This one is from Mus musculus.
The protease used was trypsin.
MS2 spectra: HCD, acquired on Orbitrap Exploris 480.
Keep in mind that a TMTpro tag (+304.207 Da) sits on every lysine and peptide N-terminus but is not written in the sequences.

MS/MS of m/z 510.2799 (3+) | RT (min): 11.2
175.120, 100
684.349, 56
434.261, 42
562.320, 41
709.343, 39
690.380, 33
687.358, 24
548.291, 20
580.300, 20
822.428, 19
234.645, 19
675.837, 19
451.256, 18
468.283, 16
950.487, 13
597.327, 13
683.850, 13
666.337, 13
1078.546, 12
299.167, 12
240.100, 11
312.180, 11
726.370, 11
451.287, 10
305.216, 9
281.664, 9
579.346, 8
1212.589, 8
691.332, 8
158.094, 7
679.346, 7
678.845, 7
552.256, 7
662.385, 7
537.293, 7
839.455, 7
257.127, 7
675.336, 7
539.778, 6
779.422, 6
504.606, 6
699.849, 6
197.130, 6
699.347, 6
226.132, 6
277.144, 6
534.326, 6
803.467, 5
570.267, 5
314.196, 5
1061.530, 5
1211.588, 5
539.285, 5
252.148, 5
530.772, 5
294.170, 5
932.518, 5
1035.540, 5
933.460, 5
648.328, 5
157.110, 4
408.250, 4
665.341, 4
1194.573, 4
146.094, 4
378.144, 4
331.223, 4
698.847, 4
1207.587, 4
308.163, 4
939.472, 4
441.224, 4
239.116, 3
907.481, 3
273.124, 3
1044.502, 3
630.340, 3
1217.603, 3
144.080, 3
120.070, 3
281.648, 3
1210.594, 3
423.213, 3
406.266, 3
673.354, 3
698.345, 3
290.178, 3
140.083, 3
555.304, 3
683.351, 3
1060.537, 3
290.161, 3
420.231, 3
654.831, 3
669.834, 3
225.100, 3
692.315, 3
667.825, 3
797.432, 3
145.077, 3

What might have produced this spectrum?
{"EQQIEEHRR": "firm, 99%"}

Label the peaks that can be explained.
y1-H2O: 157.110
y1-NH3: 158.094
y1: 175.120
y3-NH3++: 226.132
y3++: 234.645
internal-QQ: 257.127
y4-H2O++: 290.161
internal-HR: 294.170
y4++: 299.167
tag ion: 305.216
y2-NH3: 314.196
y2: 331.223
a1: 406.266
y6++: 420.231
internal-EHR: 423.213
b1: 434.261
y3-NH3: 451.256
y3: 468.283
precursor-NH3+++: 504.606
a2: 534.326
y8-H2O++: 539.285
y8-NH3++: 539.778
y8++: 548.291
internal-EEHR: 552.256
b2: 562.320
y4-NH3: 580.300
y4: 597.327
a3: 662.385
b3-NH3: 673.354
b3: 690.380
y5-NH3: 709.343
y5: 726.370
b4: 803.467
y6-NH3: 822.428
y6: 839.455
y7-NH3: 950.487
y8-NH3: 1078.546

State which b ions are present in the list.
b1, b2, b3 and b4.

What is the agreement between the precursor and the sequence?
From the calculated m/z, 510.2766, an error of +6.6 ppm follows.

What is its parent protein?
Drebrin (Dbn1, Q9QXS6), residues 229 to 237.

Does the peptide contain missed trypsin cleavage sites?
Yes, 1; the enzyme did not cut after R8.